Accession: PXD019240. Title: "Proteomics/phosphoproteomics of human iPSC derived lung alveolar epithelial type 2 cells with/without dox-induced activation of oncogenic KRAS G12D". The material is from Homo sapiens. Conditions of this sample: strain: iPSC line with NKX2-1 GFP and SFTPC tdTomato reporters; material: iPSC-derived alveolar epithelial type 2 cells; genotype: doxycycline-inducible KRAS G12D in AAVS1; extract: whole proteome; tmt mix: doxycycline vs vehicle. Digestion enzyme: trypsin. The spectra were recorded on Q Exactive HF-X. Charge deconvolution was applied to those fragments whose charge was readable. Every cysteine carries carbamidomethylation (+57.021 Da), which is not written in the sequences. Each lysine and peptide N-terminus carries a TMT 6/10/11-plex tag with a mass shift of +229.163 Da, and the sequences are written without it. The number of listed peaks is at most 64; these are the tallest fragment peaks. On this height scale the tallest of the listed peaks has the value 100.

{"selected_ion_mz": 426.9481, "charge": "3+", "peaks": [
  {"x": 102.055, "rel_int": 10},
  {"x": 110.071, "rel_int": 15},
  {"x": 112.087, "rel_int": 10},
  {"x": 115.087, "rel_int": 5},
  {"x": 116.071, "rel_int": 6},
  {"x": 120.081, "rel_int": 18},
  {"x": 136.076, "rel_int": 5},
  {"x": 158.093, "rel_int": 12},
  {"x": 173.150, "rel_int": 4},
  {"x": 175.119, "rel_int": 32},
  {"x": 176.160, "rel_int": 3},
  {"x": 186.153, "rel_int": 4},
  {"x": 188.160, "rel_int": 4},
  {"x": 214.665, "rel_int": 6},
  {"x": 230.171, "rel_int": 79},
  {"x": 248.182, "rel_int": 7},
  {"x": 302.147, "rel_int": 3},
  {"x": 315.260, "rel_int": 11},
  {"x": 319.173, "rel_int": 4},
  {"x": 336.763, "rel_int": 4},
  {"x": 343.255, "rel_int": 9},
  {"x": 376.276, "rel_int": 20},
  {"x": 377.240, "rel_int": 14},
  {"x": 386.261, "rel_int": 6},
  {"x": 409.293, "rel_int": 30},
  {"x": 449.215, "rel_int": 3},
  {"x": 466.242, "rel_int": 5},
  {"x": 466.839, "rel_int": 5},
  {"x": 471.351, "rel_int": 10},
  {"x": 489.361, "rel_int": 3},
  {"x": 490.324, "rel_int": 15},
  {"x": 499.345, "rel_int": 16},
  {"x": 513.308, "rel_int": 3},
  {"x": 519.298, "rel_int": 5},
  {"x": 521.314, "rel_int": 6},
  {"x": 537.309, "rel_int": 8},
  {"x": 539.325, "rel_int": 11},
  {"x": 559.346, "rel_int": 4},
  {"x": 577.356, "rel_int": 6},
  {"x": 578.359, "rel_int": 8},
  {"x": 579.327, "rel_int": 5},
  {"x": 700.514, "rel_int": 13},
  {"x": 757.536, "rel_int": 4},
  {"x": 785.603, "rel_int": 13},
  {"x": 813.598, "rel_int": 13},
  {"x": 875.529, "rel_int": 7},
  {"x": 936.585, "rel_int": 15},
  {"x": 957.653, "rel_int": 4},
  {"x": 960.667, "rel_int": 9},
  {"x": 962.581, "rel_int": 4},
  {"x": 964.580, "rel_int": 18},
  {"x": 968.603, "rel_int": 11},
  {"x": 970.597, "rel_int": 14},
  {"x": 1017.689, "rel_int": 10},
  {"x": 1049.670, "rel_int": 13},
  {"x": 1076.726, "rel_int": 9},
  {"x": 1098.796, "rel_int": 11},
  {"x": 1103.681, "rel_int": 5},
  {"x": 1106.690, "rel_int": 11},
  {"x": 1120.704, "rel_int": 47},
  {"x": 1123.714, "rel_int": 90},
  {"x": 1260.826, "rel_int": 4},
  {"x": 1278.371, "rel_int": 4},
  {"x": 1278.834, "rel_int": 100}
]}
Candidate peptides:
  IKIFGSR (confident)
Modified residues: only the fixed ones
Formula: C54[13C]8H105N13[15N]2O13
Theoretical neutral mass: 1277.8225 Da
Matched intensity: 42%
Annotated peaks:
175.119 y1 +R
319.173 y3 +GS
466.242 y4 +F
579.327 y5 +I
936.585 y6 +K
343.255 b1 +I
700.514 b2 +K
813.598 b3 +I
960.667 b4 +F
1017.689 b5 +G
158.093 y1-NH3
302.147 y3-NH3
449.215 y4-NH3
315.260 a1
785.603 a3
1278.834 parent
112.087 immonium R-NH3
120.081 immonium F
230.171 cleaved tag